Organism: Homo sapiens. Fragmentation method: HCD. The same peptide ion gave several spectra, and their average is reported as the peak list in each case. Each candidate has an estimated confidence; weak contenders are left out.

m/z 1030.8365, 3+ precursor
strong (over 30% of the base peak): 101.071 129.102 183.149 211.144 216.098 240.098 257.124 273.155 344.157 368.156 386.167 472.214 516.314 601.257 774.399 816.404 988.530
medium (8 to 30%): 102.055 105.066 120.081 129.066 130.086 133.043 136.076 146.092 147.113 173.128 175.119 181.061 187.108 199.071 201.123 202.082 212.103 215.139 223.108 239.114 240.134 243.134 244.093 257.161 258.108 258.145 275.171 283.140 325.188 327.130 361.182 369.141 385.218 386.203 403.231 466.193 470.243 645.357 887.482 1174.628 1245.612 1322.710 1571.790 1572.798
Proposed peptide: ASHSQVLTM[Oxidation]TPDYQSHFRTIEELQQK
Confidence: probable
Alternatives: nothing close
Modifications: oxidation on M9
Calculated mass: 3089.4876 Da
Explained intensity: 26%
Protein: Keratin, type I cuticular Ha2 (KRT32, Q14532)
Species: Homo sapiens
Explained peaks: 101.071 [Q immonium]; 102.055 [E immonium]; 120.081 [F immonium]; 129.102 [y1-H2O]; 130.086 [y1-NH3]; 136.076 [Y immonium]; 147.113 [y1]; 257.161 [y2-H2O]; 258.145 [y2-NH3]; 275.171 [y2]; 385.218 [y3-H2O]; 386.203 [y3-NH3]; 403.231 [y3]; 516.314 [y4]; 645.357 [y5]; 774.399 [y6]; 887.482 [y7]; 988.530 [y8]